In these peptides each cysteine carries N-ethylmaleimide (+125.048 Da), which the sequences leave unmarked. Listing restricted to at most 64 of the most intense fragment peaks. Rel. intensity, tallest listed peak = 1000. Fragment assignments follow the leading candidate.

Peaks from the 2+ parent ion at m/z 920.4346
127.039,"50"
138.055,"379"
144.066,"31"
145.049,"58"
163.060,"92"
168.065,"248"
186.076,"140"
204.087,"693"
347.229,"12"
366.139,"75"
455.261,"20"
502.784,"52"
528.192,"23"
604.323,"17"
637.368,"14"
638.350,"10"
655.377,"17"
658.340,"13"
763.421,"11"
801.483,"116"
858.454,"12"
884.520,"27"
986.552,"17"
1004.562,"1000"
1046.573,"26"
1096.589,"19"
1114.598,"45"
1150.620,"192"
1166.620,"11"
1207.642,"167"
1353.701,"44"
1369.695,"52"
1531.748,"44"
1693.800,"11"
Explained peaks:
Y1+ 1004.562
ox HexNAc 204.087
ox HexNAc fragment 138.055
ox HexNAc-2H2O 168.065
Y1+Fuc+ 1150.620
Y2+ 1207.642
ox HexNAc-H2O 186.076
Y0+ 801.483
ox HexHexNAc 366.139
Y3+ 1369.695
Y1++ 502.784
Y2+Fuc+ 1353.701
Y4+ 1531.748
ox HexNAc fragment 144.066
ox Hex2HexNAc 528.192
b4+ 455.261
b6+ 655.377
Y2++ 604.323
b6-H2O+ 637.368
y3+ 347.229
Y5+ 1693.800
b6-NH3+ 638.350
Top hit: LQN[Glycan:HexNAc2Hex3Fuc1]VTVK [0.90]
Calculated monoisotopic mass: 1838.8507 Da | Observed mass: 1838.855 Da | Residues the ladder does not order: L1-V4, T5-V6

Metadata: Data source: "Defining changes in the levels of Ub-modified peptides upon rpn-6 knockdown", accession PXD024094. Source species: Caenorhabditis elegans. Recorded for this sample: material: whole worms; genotype: wild type; time: day 5 of adulthood; extract: diGly (K-ε-GG) peptide enrichment; treatment: rpn-6 RNAi. Protein digestion was performed with trypsin. These are HCD spectra acquired on Q Exactive HF.